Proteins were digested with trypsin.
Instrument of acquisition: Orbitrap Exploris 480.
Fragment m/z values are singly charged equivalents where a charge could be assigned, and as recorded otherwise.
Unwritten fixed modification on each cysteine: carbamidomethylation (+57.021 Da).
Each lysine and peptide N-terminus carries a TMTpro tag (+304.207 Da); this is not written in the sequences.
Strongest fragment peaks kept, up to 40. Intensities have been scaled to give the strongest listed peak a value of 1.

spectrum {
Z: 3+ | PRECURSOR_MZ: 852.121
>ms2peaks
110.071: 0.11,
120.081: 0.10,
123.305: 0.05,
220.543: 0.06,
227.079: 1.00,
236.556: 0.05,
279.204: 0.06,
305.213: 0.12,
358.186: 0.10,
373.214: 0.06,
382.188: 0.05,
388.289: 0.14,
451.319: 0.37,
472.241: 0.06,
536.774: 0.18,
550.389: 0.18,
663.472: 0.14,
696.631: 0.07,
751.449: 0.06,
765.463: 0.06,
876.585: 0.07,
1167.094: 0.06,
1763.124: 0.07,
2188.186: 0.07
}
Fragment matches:
| m/z | ion |
|---|---|
| 451.32 | y1 +K |
| 550.39 | y2 +V |
| 663.47 | y3 +L |
| 876.59 | y5 +NV |
| 358.19 | b4++ |
| 472.24 | b6++ +ID |
| 110.07 | imm H |
| 120.08 | imm F |
| 305.21 | intact tag |
Likeliest peptide: GEHSIDAGM(+15.99)PESFNVLVK, fairly high, 90%
PTMs: oxidation on M9 | Calculated mass: 2553.3394 Da | Cleavages seen: 6 of 17 | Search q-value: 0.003 | Measured neutral mass: 2553.341 Da